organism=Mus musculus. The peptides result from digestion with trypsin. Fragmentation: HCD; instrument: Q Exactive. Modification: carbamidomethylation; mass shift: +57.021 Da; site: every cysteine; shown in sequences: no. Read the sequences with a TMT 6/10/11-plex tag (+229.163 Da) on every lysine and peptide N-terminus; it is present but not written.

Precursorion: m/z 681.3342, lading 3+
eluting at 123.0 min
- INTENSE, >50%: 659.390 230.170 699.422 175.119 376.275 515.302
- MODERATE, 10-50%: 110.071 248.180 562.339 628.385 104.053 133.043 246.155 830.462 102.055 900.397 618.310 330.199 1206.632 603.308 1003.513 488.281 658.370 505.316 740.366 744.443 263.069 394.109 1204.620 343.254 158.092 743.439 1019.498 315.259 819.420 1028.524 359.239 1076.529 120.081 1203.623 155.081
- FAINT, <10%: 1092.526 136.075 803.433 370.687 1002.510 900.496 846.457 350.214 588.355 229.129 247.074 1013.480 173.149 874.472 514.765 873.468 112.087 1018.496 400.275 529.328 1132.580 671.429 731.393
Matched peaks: 376.275 (y1) | 505.316 (y2) | 562.339 (y3) | 659.390 (y4) | 330.199 (y4^2) | 819.420 (y5) | 400.275 (b2) | 515.302 (b3) | 628.385 (b4) | 699.422 (b5) | 830.462 (b6) | 1076.529 (b8) | 671.429 (a5) | 394.109 (MDM[Oxidation] internal) | 102.055 (Imm-E) | 104.053 (Imm-M) | 133.043 (Imm-C(cam)) | 230.170 (cleaved tag)
Candidate sequences: {"GLDIAMMDM[Oxidation]CPGEK": 0.45, "GLDIAMM[Oxidation]DMCPGEK": 0.40, "GLDIAM[Oxidation]MDMCPGEK": 0.15}
The fragments leave the site open.
Species: Mus musculus | Observed mass: 2040.981 Da
Likely interfering peptide: ICDIAAELAR/2 at m/z 680.88, with 175.119 (y1) | 246.155 (y2) | 359.239 (y3) | 488.281 (y4) | 618.310 (b3) | 731.393 (b4) | 743.439 (y7) | 873.468 (b6) | 1002.510 (b7) | 1018.496 (y9)